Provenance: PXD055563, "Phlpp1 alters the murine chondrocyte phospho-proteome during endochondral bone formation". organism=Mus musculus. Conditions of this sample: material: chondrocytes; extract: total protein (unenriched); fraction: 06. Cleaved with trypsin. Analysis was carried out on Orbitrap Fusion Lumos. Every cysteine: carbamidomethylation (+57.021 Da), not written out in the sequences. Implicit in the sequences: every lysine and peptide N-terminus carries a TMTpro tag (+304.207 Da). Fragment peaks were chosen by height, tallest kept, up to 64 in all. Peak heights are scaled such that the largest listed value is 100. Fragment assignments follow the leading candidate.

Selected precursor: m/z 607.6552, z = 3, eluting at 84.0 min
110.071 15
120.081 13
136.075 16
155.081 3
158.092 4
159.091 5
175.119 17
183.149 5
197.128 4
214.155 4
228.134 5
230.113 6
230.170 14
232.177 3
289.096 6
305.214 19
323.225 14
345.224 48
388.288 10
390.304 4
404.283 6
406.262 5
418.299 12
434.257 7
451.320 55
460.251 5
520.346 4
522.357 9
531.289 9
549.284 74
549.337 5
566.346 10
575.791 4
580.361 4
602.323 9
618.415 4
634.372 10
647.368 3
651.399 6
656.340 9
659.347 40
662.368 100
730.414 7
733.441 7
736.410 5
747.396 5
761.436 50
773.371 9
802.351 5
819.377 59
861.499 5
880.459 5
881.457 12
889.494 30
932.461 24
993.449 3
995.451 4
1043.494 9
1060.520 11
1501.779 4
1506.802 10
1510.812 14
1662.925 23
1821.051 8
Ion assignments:
y1 +R	175.12
y3 +GI	345.22
y4 +D	460.25
y5 +A	531.29
y6 +A	602.32
y7 +G	659.35
y8 +C	819.38
y9 +I	932.46
y10 +Q	1060.52
b1 +E	434.26
b2 +D	549.28
b3 +L	662.37
b4 +V	761.44
b5 +Q	889.49
y1-17	158.09
y8-17	802.35
y10-17	1043.49
a1	406.26
a3	634.37
a4	733.44
a5	861.50
VQ internal	228.13
CGA internal	289.10
whole tag	305.21
Peptide call: EDLVQICGAADGIR
Confidence: near certain
Mods: only the fixed ones | Elemental formula: C70[13C]7H130N20[15N]2O26S | Theoretical neutral mass: 1819.9423 Da | Mass error: +0.8 ppm | Intensity explained: 61% | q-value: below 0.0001 | Protein: Upstream-binding protein 1 (Ubp1, Q811S7) | Protein's organism: Mus musculus | Observed mass: 1819.944 Da | Stretches of unproven order: G12-I13